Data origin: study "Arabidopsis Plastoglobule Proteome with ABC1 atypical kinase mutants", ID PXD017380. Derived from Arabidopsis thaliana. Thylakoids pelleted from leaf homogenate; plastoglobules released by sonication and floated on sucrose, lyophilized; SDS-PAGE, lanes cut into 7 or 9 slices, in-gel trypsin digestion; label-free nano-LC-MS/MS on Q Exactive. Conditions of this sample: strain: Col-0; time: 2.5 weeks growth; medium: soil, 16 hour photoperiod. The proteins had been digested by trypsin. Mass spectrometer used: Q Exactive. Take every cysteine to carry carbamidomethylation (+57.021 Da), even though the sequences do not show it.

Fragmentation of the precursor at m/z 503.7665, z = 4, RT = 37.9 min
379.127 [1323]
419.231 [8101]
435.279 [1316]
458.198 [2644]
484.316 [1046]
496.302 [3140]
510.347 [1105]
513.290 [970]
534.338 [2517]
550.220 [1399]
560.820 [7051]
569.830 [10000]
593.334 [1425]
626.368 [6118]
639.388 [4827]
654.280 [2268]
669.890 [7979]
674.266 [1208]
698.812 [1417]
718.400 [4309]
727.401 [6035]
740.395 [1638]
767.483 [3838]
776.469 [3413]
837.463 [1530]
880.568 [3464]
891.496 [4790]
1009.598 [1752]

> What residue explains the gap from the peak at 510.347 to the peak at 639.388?
A gap of 129.041 fits glutamate (E), residue mass 129.043.

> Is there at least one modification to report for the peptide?
No reportable modification.

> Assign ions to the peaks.
  484.316 internal LKEL
  496.302 y8-H2O++
  510.347 y4
  560.820 y9-H2O++
  569.830 y9++
  626.368 y10++
  639.388 y5
  669.890 y11++
  674.266 b6
  718.400 y12-H2O++
  727.401 y12++
  767.483 y6
  880.568 y7
  1009.598 y8

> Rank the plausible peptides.
VENDTDSLEELKELLHK 90%

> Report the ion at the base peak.
Ion y9++ is the peak at m/z 569.830: the last 9 residues (EELKELLHK), charge 2+.